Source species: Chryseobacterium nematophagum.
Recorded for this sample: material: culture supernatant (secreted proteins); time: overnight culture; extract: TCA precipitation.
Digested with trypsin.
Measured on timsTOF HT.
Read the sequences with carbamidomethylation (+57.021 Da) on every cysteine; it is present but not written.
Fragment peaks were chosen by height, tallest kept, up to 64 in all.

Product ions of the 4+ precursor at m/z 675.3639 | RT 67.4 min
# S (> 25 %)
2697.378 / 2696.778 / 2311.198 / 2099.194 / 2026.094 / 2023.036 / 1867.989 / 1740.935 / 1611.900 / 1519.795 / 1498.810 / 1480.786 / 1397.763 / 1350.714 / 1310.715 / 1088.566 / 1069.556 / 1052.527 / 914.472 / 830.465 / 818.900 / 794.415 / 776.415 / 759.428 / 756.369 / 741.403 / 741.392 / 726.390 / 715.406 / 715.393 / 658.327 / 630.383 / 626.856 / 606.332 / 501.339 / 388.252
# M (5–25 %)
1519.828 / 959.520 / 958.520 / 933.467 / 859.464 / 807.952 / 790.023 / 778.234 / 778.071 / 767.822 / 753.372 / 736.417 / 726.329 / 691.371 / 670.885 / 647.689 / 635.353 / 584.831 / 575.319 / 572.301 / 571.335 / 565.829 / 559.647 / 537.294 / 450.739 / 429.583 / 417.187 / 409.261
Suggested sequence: GLHFFIEKPVTQTLEQAEEILQK (secure, 99%)
Mods: none
Molecular formula: C124H196N30O37
Precursor mass error: -4.2 ppm
Explained intensity: 40%
Backbone bonds with an ion: 12 of 22
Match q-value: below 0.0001
Precursor neutral mass: 2697.426 Da
Residues the ladder does not order: G1-I6, E7-V10, L21-K23
Identified fragments:
388.252 → y(3)
501.339 → y(4)
584.831 → b(10)^2
630.383 → y(5)
635.353 → b(11)^2
715.393 → b(6)
741.392 → b(13)-NH3^2
759.428 → y(6)
830.465 → y(7)
958.520 → y(8)
959.520 → y(8) M+1
1069.556 → y(9)-H2O
1397.763 → b(12)
1480.786 → b(13)-H2O
1498.810 → b(13)
1611.900 → b(14)
1740.935 → b(15)
2311.198 → b(20)